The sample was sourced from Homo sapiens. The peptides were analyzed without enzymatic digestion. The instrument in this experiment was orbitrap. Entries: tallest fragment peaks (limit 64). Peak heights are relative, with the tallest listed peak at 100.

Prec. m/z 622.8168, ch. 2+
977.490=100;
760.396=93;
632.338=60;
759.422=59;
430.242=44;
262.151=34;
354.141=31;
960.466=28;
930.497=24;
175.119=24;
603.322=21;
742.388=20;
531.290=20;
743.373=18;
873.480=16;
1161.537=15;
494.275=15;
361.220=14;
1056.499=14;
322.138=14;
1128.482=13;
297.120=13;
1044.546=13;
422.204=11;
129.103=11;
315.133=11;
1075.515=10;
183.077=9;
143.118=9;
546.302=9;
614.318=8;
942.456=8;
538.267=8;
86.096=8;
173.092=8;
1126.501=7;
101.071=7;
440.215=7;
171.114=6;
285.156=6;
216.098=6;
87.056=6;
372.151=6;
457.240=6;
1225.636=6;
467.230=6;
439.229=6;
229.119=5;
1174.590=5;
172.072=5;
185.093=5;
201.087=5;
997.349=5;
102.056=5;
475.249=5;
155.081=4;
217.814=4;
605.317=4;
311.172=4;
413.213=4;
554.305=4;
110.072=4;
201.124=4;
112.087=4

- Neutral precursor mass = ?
  The value is 1243.619 Da, the product of (m/z − 1.00728) and 2.

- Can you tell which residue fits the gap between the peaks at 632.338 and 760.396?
  A gap of 128.058 fits glutamine (Q), residue mass 128.059.

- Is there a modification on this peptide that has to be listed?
  Nope.

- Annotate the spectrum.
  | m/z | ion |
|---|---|
| 86.096 | Imm-L/I |
| 87.056 | Imm-N |
| 101.071 | Imm-Q |
| 102.056 | a1 |
| 112.087 | Imm-R-NH3 |
| 143.118 | internal GL-CO |
| 171.114 | internal GL |
| 172.072 | internal NG |
| 173.092 | a2 |
| 175.119 | y1 |
| 183.077 | b2-H2O |
| 201.087 | b2 |
| 262.151 | y2 |
| 285.156 | internal NGL |
| 297.120 | b3-H2O |
| 315.133 | b3 |
| 354.141 | b4-H2O |
| 372.151 | b4 |
| 413.213 | y4-NH3 |
| 430.242 | y4 |
| 457.240 | y9-NH3^2 |
| 467.230 | b5-H2O |
| 531.290 | y5 |
| 632.338 | y6 |
| 742.388 | y7-H2O |
| 743.373 | y7-NH3 |
| 760.396 | y7 |
| 873.480 | y8 |
| 930.497 | y9 |
| 1044.546 | y10 |

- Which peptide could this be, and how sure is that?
  EANGLQTTPASR
Certainty: confident